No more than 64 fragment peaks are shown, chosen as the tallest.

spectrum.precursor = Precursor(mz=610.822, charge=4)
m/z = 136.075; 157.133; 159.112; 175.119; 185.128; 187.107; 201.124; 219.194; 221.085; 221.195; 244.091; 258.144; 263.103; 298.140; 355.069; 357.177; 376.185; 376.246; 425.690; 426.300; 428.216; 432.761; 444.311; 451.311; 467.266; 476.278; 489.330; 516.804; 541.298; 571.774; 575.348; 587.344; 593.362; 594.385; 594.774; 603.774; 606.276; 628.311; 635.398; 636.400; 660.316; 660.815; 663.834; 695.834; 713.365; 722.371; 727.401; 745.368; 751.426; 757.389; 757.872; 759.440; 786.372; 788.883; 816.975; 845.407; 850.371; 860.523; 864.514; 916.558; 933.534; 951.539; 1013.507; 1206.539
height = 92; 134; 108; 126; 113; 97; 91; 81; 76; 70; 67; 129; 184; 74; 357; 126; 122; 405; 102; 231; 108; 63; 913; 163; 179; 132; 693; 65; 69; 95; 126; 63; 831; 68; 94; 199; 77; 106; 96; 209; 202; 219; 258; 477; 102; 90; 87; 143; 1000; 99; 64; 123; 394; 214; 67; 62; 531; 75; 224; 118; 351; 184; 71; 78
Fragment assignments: b4 at 751.426; b2 at 489.330; y6 at 850.371; y11 2+ at 695.834; b1 at 376.246; y6-CH4SO at 786.372; b6-H2O at 933.534; y11-CH4SO 2+ at 663.834; b5 at 864.514; y10 2+ 13C at 660.815; y13 2+ at 788.883; b3 at 636.400; y10 2+ at 660.316; y9 2+ at 603.774; int. FD at 263.103; b6 at 951.539; y12 2+ at 745.368; int. AI-CO at 157.133; int. SVA at 258.144; y1 at 175.119; int. IEN at 357.177; int. LFD at 376.185; int. AI at 185.128; int. AIEN at 428.216; int. SV-CO at 159.112; y12-CH4SO 2+ at 713.365; y6 2+ at 425.690; int. SV at 187.107; y9-CH4SO 2+ at 571.774; y9-H2O 2+ at 594.774; int. LS at 201.124; y9 at 1206.539; y4 at 606.276; int. EN at 244.091
Top hit: (itraq8)-ALFDLSVAIENLPM(ox)HFM(ox)R, probability 0.99
Elemental formula: C103[13C]7H174N27[15N]O30S2; Explained intensity: 62%; Bonds covered: 12 of 17; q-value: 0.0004; Organism: Phaeodactylum tricornutum; Measured neutral mass: 2439.259 Da; Residues the ladder does not order: E10-L12, P13-M14, H15-M17

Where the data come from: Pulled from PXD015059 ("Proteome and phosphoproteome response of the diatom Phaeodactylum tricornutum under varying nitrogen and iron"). The sample comes from Phaeodactylum tricornutum. The sample: material: cells. Protein cleavage by trypsin. Tandem mass spectra were obtained on LTQ Orbitrap Velos.